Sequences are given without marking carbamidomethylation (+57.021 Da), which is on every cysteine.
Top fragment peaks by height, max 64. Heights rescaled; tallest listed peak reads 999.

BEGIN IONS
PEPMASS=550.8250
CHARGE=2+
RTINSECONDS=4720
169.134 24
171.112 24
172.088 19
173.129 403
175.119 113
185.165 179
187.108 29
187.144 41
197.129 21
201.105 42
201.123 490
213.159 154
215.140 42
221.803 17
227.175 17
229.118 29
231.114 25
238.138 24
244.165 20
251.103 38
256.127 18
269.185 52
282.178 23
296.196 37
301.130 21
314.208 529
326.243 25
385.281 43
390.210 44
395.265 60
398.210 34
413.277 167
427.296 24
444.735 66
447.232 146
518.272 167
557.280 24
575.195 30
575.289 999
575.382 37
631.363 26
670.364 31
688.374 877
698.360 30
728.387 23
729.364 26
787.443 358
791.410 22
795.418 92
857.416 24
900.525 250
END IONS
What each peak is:
175.119  y1
390.210  y4
447.232  y5
518.272  y6
575.289  y7
688.374  y8
787.443  y9
900.525  y10
201.123  b2
314.208  b3
413.277  b4
557.280  y7-H2O
670.364  y8-H2O
296.196  b3-H2O
395.265  b4-H2O
173.129  a2
385.281  a4
171.112  int. LG
185.165  int. LV-CO
213.159  int. LV
227.175  int. IL
326.243  int. ILV
Assignment: SILVLGAGGASR [99%]
Mods: none; Share of listed intensity explained: 85%; Bond coverage: 8 of 11; From protein: Shikimate dehydrogenase (NADP(+)) (aroE, O67049); Taxon: Aquifex aeolicus; Neutral mass: 1099.635 Da

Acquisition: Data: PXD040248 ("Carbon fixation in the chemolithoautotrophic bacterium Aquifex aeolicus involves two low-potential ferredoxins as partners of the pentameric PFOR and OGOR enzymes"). Sample species: Aquifex aeolicus. Proteins were digested with trypsin. The spectra come from Q Exactive, and fragmentation was by HCD.